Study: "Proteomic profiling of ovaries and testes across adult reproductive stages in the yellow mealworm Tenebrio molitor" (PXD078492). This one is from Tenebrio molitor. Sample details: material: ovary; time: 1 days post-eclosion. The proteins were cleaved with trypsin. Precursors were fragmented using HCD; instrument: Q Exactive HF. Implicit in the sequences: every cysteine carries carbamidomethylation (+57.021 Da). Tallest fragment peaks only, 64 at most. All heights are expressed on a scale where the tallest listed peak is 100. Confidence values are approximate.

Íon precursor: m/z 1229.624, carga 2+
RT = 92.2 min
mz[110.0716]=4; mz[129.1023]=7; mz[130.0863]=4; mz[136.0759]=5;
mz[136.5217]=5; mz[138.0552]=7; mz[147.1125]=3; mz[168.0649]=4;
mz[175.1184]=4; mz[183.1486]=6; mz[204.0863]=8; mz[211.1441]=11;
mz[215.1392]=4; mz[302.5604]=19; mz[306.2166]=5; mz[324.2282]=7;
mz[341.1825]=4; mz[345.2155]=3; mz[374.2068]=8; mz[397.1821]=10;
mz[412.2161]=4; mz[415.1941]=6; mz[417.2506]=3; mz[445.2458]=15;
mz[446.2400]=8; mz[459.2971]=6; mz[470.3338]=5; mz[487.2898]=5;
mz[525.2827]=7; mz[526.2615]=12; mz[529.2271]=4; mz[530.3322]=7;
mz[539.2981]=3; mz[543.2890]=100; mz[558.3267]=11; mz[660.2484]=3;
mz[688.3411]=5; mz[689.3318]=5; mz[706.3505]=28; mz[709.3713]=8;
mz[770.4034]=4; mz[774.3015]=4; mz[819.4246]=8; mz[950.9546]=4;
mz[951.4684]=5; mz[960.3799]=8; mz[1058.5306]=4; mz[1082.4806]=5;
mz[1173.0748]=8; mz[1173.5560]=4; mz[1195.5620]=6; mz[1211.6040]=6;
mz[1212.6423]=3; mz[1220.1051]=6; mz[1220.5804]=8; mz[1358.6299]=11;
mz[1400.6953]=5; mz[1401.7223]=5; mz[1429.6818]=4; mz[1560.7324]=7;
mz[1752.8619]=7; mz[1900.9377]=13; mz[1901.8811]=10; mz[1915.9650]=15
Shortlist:
1. LPLYAPDKCPENQLLYPGNQK	very high
Molecular formula: C111H172N28O33S; Monoisotopic mass: 2457.2362 Da; Explained intensity: 64%; Protein match: DUF4789 domain-containing protein (GEV33_004102, A0A8J6HQ61); Species: Tenebrio molitor; Observed mass: 2457.233 Da
Peaks accounted for:
129.10 y1-H2O
130.09 y1-NH3
136.08 Y immonium
147.11 y1
183.15 a2
211.14 b2
306.22 b3-H2O
324.23 b3
341.18 internal PDK
374.21 internal PLY
397.18 internal PGNQ
412.22 internal APDK
445.25 internal PLYA
446.24 y4
459.30 a4
487.29 b4
526.26 y5-NH3
530.33 a5
543.29 y5
558.33 b5
689.33 y6-NH3
706.35 y6
770.40 b7
819.42 y7
950.95 y16(2+)
1058.53 b9
1173.07 y20(2+)
1400.70 y12
1560.73 y13
1900.94 y16
1915.97 b16